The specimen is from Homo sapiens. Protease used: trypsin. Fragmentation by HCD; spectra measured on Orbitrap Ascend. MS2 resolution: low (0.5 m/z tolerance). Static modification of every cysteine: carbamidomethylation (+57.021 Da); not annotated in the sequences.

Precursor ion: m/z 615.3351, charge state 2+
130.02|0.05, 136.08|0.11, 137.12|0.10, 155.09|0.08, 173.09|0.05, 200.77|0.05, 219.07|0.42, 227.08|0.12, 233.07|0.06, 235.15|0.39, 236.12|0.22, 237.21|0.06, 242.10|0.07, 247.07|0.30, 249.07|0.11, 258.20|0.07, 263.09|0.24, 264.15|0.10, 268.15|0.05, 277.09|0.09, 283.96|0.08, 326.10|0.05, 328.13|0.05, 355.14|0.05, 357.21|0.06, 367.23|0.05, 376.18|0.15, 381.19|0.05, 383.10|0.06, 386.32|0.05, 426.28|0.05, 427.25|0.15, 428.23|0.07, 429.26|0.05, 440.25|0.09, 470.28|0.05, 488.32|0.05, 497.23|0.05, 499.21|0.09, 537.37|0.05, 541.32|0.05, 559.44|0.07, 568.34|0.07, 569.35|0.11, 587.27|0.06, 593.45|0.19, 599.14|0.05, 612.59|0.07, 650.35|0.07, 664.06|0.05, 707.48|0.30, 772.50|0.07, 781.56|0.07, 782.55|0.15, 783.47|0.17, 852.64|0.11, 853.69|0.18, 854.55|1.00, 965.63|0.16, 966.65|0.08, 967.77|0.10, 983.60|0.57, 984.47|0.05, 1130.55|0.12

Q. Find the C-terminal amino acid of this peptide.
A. Lysine [K].

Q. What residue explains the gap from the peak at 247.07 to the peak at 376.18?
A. Taking the difference yields 129.11, in agreement with glutamate (E), residue mass 129.04.

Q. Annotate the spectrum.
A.
  155.09 y1 +K[+8.0142]
  268.15 y2 +L
  367.23 y3 +V
  593.45 y5 +PE
  707.48 y7 +GG
  854.55 y8 +F
  983.60 y9 +E
  1130.55 y10 +F
  247.07 b2 +VF
  376.18 b3 +E
  965.63 y9-H2O
  219.07 a2
  984.47 y9 M+1

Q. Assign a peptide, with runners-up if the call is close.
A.
* VFEFGGPEVLK[+8.0142], secure, 99%

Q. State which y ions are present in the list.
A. y1, y2, y3, y5, y7, y8, y9 and y10.